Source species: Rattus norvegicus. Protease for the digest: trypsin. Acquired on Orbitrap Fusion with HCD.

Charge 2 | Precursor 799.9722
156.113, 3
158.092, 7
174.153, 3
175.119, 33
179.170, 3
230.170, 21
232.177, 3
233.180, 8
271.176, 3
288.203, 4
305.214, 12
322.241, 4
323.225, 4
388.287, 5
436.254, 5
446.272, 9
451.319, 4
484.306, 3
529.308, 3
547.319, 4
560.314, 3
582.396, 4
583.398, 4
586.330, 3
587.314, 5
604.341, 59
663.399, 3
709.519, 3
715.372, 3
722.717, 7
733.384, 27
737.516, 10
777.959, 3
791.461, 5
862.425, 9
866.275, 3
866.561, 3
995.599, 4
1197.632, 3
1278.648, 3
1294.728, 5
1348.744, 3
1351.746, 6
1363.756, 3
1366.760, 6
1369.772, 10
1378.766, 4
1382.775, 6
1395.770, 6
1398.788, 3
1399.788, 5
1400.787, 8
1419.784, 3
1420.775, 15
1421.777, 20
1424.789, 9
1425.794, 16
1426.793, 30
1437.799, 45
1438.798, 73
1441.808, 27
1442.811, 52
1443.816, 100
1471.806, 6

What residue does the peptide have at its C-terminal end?
R = arginine.

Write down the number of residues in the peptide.
Residues: 9.

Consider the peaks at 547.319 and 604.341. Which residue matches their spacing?
A gap of 57.022 fits glycine (G), residue mass 57.021.

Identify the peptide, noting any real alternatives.
(+304.21)-K(+304.21)EEGTGTLR, 99%

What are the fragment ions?
* 604.341 = y6
* 175.119 = y1
* 733.384 = y7
* 305.214 = cleaved tag
* 737.516 = b1
* 862.425 = y8
* 446.272 = y4
* 158.092 = y1-NH3
* 587.314 = y6-NH3
* 791.461 = prec-NH3++
* 288.203 = y2
* 995.599 = b3
* 547.319 = y5
* 715.372 = y7-H2O
* 586.330 = y6-H2O
* 866.561 = b2
* 529.308 = y5-H2O
* 271.176 = y2-NH3
* 709.519 = a1

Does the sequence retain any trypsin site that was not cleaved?
1 missed, following K1.